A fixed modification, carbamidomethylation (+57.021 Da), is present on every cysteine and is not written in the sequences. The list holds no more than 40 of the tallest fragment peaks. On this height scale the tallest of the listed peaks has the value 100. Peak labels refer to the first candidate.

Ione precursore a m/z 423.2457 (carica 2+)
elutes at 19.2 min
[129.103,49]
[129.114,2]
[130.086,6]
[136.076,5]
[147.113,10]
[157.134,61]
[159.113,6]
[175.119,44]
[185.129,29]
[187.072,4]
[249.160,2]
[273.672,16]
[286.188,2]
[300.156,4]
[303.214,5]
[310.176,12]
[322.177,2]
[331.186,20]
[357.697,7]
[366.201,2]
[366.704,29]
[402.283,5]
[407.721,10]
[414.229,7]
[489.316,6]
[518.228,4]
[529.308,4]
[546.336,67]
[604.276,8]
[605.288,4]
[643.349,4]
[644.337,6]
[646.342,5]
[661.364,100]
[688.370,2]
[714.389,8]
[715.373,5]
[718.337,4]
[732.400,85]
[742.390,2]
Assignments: 129.114: R immonium | 157.134: a2 | 175.119: y1 | 185.129: b2 | 187.072: int(AD) | 273.672: y5^2 | 286.188: y2-17 | 300.156: b3 | 303.214: y2 | 322.177: y6-18^2 | 331.186: y6^2 | 357.697: y7-18^2 | 366.704: y7^2 | 402.283: y3 | 489.316: y4 | 529.308: y5-17 | 546.336: y5 | 643.349: y6-18 | 644.337: y6-17 | 661.364: y6 | 714.389: y7-18 | 715.373: y7-17 | 732.400: y7
First choice: IADGSVKR
Certainty: 99%
Alternative assignments: none found
Chemical formula: C35H64N12O12
Precursor error: +0.2 ppm
Cleavages seen: 7 of 7
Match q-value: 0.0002
Measured neutral mass: 844.477 Da

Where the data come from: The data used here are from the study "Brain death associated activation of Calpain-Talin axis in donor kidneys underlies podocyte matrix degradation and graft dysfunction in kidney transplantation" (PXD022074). Sample: Homo sapiens. Digestion of the proteins employed trypsin. The instrument used was Q Exactive HF.